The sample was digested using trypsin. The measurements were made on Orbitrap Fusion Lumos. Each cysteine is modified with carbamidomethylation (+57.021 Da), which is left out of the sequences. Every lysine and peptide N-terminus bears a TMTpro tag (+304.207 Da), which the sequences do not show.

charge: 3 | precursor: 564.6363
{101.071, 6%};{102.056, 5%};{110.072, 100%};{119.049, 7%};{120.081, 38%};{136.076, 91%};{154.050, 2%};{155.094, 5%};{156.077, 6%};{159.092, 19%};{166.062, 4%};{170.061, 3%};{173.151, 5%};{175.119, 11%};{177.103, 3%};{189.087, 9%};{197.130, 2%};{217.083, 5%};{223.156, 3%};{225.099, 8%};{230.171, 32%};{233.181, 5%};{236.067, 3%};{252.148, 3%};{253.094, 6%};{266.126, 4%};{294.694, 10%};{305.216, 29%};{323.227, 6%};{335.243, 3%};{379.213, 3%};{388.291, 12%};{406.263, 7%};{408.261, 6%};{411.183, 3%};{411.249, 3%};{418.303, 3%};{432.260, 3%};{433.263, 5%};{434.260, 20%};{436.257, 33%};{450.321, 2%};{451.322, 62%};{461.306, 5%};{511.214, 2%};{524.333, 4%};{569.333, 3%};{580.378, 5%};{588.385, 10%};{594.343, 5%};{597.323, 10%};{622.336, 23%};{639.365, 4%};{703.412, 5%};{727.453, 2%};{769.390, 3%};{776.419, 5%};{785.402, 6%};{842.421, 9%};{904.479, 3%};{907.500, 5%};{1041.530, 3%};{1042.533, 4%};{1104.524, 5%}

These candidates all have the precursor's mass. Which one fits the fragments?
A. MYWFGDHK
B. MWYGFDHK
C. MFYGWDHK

Choice B, MWYGFDHK. Matched b and y ions per candidate: 8 for A, 10 for B and 6 for C.

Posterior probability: 99%
Ions assigned: y1 at 451.322, y2 at 588.385, y2 2+ at 294.694, y3 at 703.412, y5 at 907.500, b1 at 436.257, b2 at 622.336, b3 at 785.402, b4 at 842.421, b6 at 1104.524, a1 at 408.261, a2 at 594.343, DH-CO internal at 225.099, DH internal at 253.094, imm(H) at 110.072, imm(F) at 120.081, imm(Y) at 136.076, imm(W) at 159.092, intact tag at 305.216